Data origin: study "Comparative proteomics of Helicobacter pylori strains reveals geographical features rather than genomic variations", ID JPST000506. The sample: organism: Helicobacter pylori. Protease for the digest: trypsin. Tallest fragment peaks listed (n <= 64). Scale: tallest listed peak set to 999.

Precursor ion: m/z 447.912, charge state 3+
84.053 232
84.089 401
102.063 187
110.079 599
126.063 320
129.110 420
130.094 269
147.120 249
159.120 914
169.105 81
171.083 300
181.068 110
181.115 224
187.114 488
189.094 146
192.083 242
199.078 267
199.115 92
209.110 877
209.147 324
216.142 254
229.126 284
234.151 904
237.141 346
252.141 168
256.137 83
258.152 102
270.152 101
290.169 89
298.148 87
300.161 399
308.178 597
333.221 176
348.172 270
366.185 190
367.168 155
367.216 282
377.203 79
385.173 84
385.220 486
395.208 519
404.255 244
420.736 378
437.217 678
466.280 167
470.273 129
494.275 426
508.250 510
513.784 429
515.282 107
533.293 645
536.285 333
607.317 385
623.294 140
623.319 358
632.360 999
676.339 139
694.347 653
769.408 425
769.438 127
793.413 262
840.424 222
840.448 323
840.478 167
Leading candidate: ESVSVAHVEAVSK (confidence 99%)
Calculated mass: 1340.6936 Da
Matched intensity: 24%
Protein's organism: Helicobacter pylori
Measured neutral mass: 1340.714 Da
Fragment assignments: 385.173 b4-H2O, 385.220 y7(2+), 404.255 y4, 420.736 y8(2+), 437.217 int(AHVE), 470.273 y9(2+), 513.784 y10(2+), 515.282 y5-H2O, 533.293 y5, 632.360 y6, 769.408 y7, 840.448 y8